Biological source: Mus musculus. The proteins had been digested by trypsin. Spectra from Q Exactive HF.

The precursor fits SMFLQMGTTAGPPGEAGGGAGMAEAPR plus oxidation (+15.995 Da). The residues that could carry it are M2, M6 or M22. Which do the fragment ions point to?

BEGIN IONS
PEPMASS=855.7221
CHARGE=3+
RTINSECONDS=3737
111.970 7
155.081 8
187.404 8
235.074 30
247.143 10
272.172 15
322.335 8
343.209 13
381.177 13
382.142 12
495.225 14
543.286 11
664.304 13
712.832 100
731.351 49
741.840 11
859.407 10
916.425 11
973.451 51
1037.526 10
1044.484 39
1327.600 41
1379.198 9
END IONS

Supporting ion data: b2 at 235.074, b3 at 382.142 and b4 at 495.225. Fit: M2, not M6. The ions y16^2+ at 712.832, y7 at 731.351 and y11 at 973.451 fit M2 and not M22. The answer is M2, corresponding to SM[Oxidation]FLQMGTTAGPPGEAGGGAGMAEAPR.

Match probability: 0.99
Assignments:
155.081 → internal GP
235.074 → b2
272.172 → y2
343.209 → y3
381.177 → internal PPGE
382.142 → b3
495.225 → b4
543.286 → y5
664.304 → y15^2+
712.832 → y16^2+
731.351 → y7
859.407 → y9
916.425 → y10
973.451 → y11
1044.484 → y12
1327.600 → y15